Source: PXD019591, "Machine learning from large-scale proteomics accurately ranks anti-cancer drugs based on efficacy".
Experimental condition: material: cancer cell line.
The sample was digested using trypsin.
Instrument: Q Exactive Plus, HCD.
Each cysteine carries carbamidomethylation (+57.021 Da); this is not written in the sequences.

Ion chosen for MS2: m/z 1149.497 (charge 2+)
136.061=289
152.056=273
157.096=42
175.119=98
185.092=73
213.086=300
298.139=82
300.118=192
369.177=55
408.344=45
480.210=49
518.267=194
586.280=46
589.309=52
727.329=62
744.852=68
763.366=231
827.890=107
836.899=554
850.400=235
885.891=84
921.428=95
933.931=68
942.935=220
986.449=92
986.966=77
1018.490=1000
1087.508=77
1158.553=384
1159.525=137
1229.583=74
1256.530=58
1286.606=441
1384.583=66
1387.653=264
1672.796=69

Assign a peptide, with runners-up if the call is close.
EVSPDPSTTGAAS(+79.97)PASSSAGGSAAR, very strong, 99%

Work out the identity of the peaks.
175.119 = y1; 518.267 = y6; 589.309 = y7; 763.366 = y9; 850.400 = y10; 921.428 = y11; 1018.490 = y12; 1256.530 = y14; 1384.583 = y16; 885.891 = y20++; 1087.508 = y13-H3PO4; 1158.553 = y14-H3PO4; 1229.583 = y15-H3PO4; 1286.606 = y16-H3PO4; 1387.653 = y17-H3PO4; 744.852 = y18-H3PO4++; 1672.796 = y20-H3PO4; 836.899 = y20-H3PO4++; 942.935 = y22-H3PO4++; 986.449 = y23-H3PO4++; 298.139 = b3-H2O; 157.096 = internal SP-CO; 185.092 = internal SP; 213.086 = internal PD; 300.118 = internal SPD

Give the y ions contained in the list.
y1, y6, y7, y9, y10, y11, y12, y14, y16 and y20.

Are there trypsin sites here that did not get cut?
No site was missed.